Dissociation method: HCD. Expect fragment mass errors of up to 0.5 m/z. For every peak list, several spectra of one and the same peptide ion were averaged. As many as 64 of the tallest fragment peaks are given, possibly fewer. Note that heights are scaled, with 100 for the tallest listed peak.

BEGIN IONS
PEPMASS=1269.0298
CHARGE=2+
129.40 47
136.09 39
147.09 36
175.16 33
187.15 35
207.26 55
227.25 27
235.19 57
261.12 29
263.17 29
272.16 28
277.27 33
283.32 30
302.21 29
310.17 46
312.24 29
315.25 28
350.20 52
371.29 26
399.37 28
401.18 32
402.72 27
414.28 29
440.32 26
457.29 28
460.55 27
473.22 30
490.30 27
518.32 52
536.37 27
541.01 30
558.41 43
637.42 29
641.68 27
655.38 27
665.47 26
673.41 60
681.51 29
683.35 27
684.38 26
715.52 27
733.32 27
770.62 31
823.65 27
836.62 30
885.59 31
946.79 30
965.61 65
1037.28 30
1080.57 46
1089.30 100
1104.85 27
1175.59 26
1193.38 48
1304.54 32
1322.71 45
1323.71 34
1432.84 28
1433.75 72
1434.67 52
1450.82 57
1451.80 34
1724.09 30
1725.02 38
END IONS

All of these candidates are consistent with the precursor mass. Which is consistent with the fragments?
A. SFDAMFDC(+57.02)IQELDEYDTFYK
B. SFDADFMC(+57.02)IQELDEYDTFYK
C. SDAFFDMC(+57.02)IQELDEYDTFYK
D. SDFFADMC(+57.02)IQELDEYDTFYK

B, which is SFDADFMC(+57.02)IQELDEYDTFYK.

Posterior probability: 99%
Annotated peaks: {"965.61": "y7", "673.41": "y5", "1450.82": "y11", "235.19": "b2", "207.26": "a2", "518.32": "b5-18", "350.20": "b3", "310.17": "y2", "1080.57": "y8", "1322.71": "y10", "558.41": "y4", "136.09": "imm(Y)", "147.09": "y1", "1451.80": "y11 isotope", "1323.71": "y10 isotope", "836.62": "y6", "457.29": "y3", "536.37": "b5", "655.38": "a6 or y5-18", "683.35": "b6", "440.32": "y3-17", "665.47": "b6-18", "1175.59": "y9-18"}